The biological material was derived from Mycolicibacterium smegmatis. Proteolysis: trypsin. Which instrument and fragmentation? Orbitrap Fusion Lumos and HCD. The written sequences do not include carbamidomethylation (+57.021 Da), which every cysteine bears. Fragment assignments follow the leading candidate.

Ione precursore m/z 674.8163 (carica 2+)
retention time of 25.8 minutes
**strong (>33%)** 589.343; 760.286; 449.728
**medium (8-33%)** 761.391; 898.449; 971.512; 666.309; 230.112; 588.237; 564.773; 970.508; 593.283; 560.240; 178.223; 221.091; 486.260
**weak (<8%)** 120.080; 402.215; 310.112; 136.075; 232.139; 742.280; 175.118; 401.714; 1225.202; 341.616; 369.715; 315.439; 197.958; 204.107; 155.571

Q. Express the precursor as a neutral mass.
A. 1347.618 Da, obtained as 2 × (m/z − 1.00728).

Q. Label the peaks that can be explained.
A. y1 +R at 175.12; y2 +G at 232.14; y5 +PFL at 589.34; y7 +GD at 761.39; y8 +H at 898.45; y8^2 at 449.73; y10^2 +TE at 564.77; y11^2 +G at 593.28; b2 +YG at 221.09; b5 +TEH at 588.24; b7 +GD at 760.29; b7-H2O at 742.28; a5 at 560.24; int(HGD) at 310.11; F immonium at 120.08; Y immonium at 136.08

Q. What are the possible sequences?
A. YGTEHGDPFLGR 0.99